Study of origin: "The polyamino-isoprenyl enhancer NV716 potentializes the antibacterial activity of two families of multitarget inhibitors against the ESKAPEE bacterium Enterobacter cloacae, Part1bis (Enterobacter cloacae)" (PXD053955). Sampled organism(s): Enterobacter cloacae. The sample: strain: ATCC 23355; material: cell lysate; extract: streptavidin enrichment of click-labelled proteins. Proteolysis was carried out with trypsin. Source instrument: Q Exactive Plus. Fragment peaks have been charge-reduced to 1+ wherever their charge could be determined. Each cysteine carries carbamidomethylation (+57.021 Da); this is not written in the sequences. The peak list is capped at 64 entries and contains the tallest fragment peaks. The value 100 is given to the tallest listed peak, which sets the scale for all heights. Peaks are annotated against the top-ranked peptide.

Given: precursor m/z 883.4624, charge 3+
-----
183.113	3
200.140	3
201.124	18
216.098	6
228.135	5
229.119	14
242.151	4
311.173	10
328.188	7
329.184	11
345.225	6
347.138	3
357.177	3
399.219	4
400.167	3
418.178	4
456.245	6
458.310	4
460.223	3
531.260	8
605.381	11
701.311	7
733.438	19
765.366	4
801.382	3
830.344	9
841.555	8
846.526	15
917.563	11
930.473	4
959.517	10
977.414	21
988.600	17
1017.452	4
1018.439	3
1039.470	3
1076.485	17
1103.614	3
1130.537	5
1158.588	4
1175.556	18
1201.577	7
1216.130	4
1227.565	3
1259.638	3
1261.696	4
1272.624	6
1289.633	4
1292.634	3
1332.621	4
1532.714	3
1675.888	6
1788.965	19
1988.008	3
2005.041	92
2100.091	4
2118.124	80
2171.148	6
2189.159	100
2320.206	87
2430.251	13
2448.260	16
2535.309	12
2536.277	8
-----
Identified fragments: y3 at 345.225; y4 at 458.310; y5 at 605.381; y6 at 733.438; y7 at 846.526; y8 at 917.563; y9 at 988.600; y10 at 1103.614; y12 at 1261.696; y15 at 1675.888; y16 at 1788.965; y17 2+ at 959.517; y18 at 2005.041; y19 at 2118.124; y20 at 2189.159; y21 at 2320.206; y22 at 2448.260; y23 at 2535.309; b2 at 201.124; b3 at 329.184; b4 at 460.223; b5 at 531.260; y18-NH3 at 1988.008; y19-H2O at 2100.091; y20-H2O at 2171.148; y22-H2O at 2430.251; y22-NH3 2+ at 1216.130; y23-NH3 2+ at 1259.638; b2-H2O at 183.113; b3-H2O at 311.173; int SQ at 216.098; int LQ at 242.151; int SQM at 347.138; int SQMA at 418.178
Interpretation: LSQMAISELREETGDAALQFIAVR [firm, 99%]
Modified residues: none
Chemical formula: C114H190N32O38S
Theoretical neutral mass: 2647.3640 Da
Error: +0.5 ppm
Matched intensity: 76%
Backbone bonds with an ion: 18 of 23
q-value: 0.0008
Order taken from the database: R10-E12, T13-G14, A22-R24